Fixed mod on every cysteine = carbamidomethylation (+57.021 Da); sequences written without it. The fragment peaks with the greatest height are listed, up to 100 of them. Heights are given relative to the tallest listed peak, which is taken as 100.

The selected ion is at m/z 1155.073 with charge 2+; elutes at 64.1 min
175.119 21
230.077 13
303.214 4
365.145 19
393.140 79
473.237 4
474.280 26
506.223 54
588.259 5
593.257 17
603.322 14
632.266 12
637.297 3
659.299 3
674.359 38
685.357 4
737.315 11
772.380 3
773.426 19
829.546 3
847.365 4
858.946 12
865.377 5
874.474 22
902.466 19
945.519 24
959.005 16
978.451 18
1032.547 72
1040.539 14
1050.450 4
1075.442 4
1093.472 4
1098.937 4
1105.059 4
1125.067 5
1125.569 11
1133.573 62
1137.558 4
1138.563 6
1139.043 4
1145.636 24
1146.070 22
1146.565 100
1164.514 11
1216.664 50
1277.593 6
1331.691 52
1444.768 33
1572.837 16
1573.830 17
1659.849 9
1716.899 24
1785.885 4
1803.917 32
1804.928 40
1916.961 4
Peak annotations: y1 (175.119), b2 (230.077), y2 (303.214), a3 (365.145), b3 (393.140), y4 (474.280), b4 (506.223), b5 (593.257), y5 (603.322), b6-H2O (632.266), y6 (674.359), b7 (737.315), y7 (773.426), b8-H2O (847.365), y17++ (858.946), b8 (865.377), y8 (874.474), y18++ (902.466), y9 (945.519), y19++ (959.005), b9 (978.451), y10 (1032.547), y20++ (1040.539), b10 (1093.472), y21++ (1105.059), y11 (1145.636), parent-H2O++ (1146.070), parent-NH3++ (1146.565), b11 (1164.514), y12 (1216.664), b12 (1277.593), y13 (1331.691), y14 (1444.768), y15 (1572.837), y15 iso1 (1573.830), y16 (1659.849), y17 (1716.899), y18 (1803.917), y18 iso1 (1804.928)
Candidate: [+43.0058]-GEYLSGSQLDALSATVAEGNKR
P(correct): 0.90
Mods: carbamylation on the N-terminus; Elemental formula: C96H157N29O37; Calculated monoisotopic mass: 2308.1295 Da; From protein: C-phycocyanin beta subunit (cpcB, Q54714); Location: 16-37; Residues the ladder does not order: G19-N20

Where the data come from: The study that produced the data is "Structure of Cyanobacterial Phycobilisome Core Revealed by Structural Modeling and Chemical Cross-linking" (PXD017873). The sample was obtained from Synechocystis sp. PCC 6803 substr. GT-S. Experimental condition: treatment: BS3 chemical cross-linking. Digestion of the proteins employed trypsin. The mass spectrometer was Q Exactive HF.